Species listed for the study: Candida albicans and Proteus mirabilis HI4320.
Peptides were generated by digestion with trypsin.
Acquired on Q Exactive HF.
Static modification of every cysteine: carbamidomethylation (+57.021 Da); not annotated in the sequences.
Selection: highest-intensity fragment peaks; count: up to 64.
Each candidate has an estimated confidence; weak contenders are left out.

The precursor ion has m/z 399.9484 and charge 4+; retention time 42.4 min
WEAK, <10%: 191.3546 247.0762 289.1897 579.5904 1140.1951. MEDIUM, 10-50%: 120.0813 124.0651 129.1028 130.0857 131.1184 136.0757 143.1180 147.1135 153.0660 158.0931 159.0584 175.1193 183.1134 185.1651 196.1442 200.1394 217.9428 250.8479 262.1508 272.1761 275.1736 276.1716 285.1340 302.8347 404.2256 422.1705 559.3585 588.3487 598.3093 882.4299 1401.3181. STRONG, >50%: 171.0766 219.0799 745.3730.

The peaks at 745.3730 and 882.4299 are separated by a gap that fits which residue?
The gap is 137.0569, which matches histidine (H), residue mass 137.0589.

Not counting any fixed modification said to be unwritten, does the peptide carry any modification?
No, none.

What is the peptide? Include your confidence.
DMLQAGVHFGHQTR
Reliability: confident, 99%
Runners-up: -

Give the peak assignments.
y1 (175.1193), y2 (276.1716), y3 (404.2256), y5 (598.3093), y6 (745.3730), y7 (882.4299), b2 (247.0762), y1-NH3 (158.0931), a2 (219.0799), F immonium (120.0813)

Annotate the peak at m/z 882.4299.
m/z 882.4299 is identified as y7, representing the last 7 residues (HFGHQTR), charge 1+.